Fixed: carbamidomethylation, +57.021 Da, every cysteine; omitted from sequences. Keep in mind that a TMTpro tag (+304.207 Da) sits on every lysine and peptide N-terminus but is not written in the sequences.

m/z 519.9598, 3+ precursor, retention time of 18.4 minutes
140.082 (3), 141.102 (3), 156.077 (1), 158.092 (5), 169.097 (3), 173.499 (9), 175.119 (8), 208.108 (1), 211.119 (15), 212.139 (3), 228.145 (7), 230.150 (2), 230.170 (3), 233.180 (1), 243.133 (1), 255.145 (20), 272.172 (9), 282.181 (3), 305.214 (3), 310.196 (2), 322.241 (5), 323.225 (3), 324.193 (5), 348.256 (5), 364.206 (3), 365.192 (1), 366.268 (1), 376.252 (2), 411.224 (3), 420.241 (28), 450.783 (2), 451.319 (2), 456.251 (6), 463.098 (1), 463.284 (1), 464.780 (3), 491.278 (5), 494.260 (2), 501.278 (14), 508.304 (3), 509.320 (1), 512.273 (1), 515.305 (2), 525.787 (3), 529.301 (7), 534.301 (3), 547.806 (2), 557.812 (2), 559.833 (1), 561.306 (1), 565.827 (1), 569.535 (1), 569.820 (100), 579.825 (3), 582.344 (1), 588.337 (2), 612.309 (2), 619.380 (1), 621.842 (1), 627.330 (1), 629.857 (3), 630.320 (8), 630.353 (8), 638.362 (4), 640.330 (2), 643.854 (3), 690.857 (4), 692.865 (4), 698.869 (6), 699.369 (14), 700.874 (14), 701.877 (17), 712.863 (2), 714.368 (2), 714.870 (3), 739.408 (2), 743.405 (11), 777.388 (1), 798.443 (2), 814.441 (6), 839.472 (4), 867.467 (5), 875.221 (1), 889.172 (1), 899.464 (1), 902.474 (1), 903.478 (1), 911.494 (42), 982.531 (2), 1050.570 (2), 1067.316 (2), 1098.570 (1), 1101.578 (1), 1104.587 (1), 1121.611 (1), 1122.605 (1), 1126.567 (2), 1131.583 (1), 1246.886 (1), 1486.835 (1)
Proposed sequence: DARPALETQPR
Confidence in the match: almost certain
Not ruled out: none found
Modified residues: only the fixed ones | Molecular formula: C60[13C]7H113N19[15N]2O21 | Calculated mass: 1556.8595 Da | Error: -1.3 ppm | Cleavages seen: 10 of 10 | Source protein: Family with sequence similarity 169, member A (Fam169a, A0A8I6G2A6) | Position in protein: 403-413 | Taxon: Rattus norvegicus
Explained peaks:
175.119 y1
272.172 y2
501.278 y4
630.320 y5
743.405 y6
814.441 y7
911.494 y8
456.251 y8²⁺
534.301 y9²⁺
569.820 y10²⁺
420.241 b1
491.278 b2
324.193 b3²⁺
464.780 b6²⁺
529.301 b7²⁺
579.825 b8²⁺
643.854 b9²⁺
158.092 y1-NH3
255.145 y2-NH3
612.309 y5-H2O
1050.570 y9-NH3
525.787 y9-NH3²⁺
1121.611 y10-NH3
561.306 y10-NH3²⁺
630.353 b3-NH3
364.206 b4-NH3²⁺
798.443 b5-NH3
463.284 a2
619.380 a3
141.102 int(PA-CO)
169.097 int(PA)
228.145 int(AR)
243.133 int(LE)
282.181 int(PAL)
411.224 int(PALE)
512.273 int(PALET)
640.330 int(PALETQ)
305.214 tag ion
1122.605 y10-NH3+i

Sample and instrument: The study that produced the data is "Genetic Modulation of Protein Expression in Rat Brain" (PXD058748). Sampled organism(s): Rattus norvegicus. Digestion protease: trypsin. For these measurements the instrument was Orbitrap Fusion and fragmentation was done by HCD.